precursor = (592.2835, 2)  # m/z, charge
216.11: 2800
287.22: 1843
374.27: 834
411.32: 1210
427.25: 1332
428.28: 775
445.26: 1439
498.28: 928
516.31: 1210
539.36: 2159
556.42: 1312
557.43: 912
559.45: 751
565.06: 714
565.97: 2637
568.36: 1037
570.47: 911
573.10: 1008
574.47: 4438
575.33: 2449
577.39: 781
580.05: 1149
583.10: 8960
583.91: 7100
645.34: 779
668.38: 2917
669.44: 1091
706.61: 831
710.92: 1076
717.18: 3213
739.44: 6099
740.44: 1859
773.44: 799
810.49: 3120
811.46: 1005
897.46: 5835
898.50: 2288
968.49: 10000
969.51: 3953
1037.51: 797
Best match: SQASAAEQYTK (secure, 99%)
Mods: none; Molecular formula: C49H78N14O20; Precursor error: +0.6 ppm; Matched intensity: 67%; Bond coverage: 8 of 10; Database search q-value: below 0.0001; Observed mass: 1182.552 Da; Residues the ladder does not order: S1-Q2, Y9-T10
Peak annotations: 411.32: y3 | 539.36: y4 | 668.38: y5 | 739.44: y6 | 810.49: y7 | 897.46: y8 | 968.49: y9 | 216.11: b2 | 287.22: b3 | 374.27: b4 | 445.26: b5 | 516.31: b6 | 645.34: b7 | 773.44: b8 | 1037.51: b10 | 427.25: b5-H2O | 498.28: b6-H2O | 583.10: parent-H2O^2 | 669.44: y5 M+1 | 740.44: y6 M+1 | 811.46: y7 M+1 | 898.50: y8 M+1 | 969.51: y9 M+1

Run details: This sample is of Magallana gigas origin. The enzyme used for digestion was trypsin. Precursors were fragmented using CID. Fragment m/z values are accurate only to about 0.5.